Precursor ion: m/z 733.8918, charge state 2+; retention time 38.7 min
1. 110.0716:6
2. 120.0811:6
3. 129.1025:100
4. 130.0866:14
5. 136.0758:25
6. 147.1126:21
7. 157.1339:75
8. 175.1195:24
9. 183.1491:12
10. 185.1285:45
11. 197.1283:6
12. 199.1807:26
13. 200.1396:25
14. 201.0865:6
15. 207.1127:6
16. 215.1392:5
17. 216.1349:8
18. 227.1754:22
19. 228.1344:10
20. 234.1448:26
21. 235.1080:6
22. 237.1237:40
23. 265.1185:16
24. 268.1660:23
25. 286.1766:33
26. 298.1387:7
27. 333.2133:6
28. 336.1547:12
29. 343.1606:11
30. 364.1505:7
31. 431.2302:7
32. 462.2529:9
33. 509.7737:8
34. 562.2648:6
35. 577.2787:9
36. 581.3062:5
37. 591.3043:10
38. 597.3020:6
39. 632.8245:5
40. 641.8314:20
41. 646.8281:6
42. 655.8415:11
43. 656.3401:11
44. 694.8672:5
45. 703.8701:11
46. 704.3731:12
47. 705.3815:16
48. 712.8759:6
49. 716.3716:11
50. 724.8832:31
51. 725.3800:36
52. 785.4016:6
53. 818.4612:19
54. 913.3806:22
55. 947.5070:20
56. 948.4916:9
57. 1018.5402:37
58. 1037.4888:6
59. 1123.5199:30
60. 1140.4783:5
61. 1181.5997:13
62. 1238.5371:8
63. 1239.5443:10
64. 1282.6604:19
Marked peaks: y1-H2O = 129.1025; y1-NH3 = 130.0866; imm Y = 136.0758; y1 = 147.1126; a2 = 157.1339; b2 = 185.1285; int IT-H2O = 197.1283; int AE = 201.0865; int YA-CO = 207.1127; int IT = 215.1392; y2-H2O = 216.1349; y2 = 234.1448; int YA = 235.1080; int TY-CO = 237.1237; int TY = 265.1185; b3-H2O = 268.1660; b3 = 286.1766; y3 = 333.2133; int TYA = 336.1547; int YAE = 364.1505; b4-H2O = 431.2302; y4 = 462.2529; y9++ = 509.7737; y5 = 577.2787; y10++ = 591.3043; y11-H2O++ = 632.8245; y11++ = 641.8314; y6 = 705.3815; parent-H2O++ = 724.8832; parent-NH3++ = 725.3800; y7 = 818.4612; y8 = 947.5070; y9 = 1018.5402; y10 = 1181.5997; y11 = 1282.6604
Candidates, best first:
  AITYAELKDEVSK | 99%
Modified residues: none
Formula: C65H107N15O23
Calculated monoisotopic mass: 1465.7664 Da
Order taken from the database: A1-I2

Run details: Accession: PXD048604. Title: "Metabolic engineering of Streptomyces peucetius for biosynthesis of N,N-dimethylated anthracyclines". Biological source: Streptomyces peucetius subsp. caesius. The protein sample was treated with trypsin for digestion. Instrument = Q Exactive HF; fragmentation = HCD.